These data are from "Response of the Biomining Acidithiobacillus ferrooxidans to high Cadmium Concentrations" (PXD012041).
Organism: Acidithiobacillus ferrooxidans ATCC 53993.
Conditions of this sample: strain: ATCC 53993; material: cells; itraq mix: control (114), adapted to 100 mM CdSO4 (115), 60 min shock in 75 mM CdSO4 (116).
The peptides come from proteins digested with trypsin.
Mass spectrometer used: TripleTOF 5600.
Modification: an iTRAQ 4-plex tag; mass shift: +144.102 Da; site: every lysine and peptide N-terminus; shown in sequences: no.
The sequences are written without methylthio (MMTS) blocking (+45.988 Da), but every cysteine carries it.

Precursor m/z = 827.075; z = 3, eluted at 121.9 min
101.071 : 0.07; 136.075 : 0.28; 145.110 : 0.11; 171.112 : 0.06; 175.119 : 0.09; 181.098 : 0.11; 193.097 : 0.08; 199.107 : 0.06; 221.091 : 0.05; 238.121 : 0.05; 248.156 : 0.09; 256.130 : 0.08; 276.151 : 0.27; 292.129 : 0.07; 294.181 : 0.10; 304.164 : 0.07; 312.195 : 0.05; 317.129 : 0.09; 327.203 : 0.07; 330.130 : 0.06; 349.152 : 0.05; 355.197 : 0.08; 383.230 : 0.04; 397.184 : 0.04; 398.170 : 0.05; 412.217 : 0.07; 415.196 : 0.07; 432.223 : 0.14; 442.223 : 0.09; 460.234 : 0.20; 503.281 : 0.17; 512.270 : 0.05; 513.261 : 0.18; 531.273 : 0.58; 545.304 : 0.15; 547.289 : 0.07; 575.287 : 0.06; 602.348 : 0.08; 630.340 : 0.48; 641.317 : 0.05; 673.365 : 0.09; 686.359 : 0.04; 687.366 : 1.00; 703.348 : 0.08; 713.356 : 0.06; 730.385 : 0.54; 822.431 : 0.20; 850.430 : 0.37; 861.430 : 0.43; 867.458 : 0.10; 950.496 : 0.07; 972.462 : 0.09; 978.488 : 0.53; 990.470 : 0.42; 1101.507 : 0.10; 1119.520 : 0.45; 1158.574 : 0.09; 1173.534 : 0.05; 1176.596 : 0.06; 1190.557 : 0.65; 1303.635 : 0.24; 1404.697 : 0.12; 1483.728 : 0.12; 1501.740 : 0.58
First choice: MPSAVGYQPTLAEEMGQLQER (prob. 99%)
Elemental formula: C103[13C]3H171N28[15N]O35S2
Theoretical neutral mass: 2478.2005 Da
Explained intensity: 95%
Backbone bonds with an ion: 19 of 20
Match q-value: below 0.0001
Taxon: Acidithiobacillus ferrooxidans
Residues the ladder does not order: P2-S3
Fragment annotation: 175.119 is y1; 304.164 is y2; 432.223 is y3; 545.304 is y4; 673.365 is y5; 730.385 is y6; 861.430 is y7; 990.470 is y8; 1119.520 is y9; 1190.557 is y10; 1303.635 is y11; 1404.697 is y12; 1501.740 is y13; 276.151 is b1; 460.234 is b3; 531.273 is b4; 630.340 is b5; 687.366 is b6; 850.430 is b7; 978.488 is b8; 1176.596 is b10; 415.196 is y3-NH3; 713.356 is y6-NH3; 972.462 is y8-H2O; 1101.507 is y9-H2O; 1173.534 is y10-NH3; 1483.728 is y13-H2O; 355.197 is b2-H2O; 442.223 is b3-H2O; 513.261 is b4-H2O; 1158.574 is b10-H2O; 248.156 is a1; 503.281 is a4; 602.348 is a5; 822.431 is a7; 950.496 is a8; 171.112 is internal AV; 181.098 is internal PT-H2O; 193.097 is internal GY-CO; 199.107 is internal PT; 221.091 is internal GY; 238.121 is internal PSA-H2O; 256.130 is internal PSA; 292.129 is internal YQ; 294.181 is internal PTL-H2O; 312.195 is internal PTL; 317.129 is internal MGQ; 330.130 is internal AEE; 349.152 is internal GYQ; 383.230 is internal PTLA; 575.287 is internal PSAVGY; 641.317 is internal PTLAEE; 101.071 is imm(Q); 136.075 is imm(Y); 145.110 is cleaved tag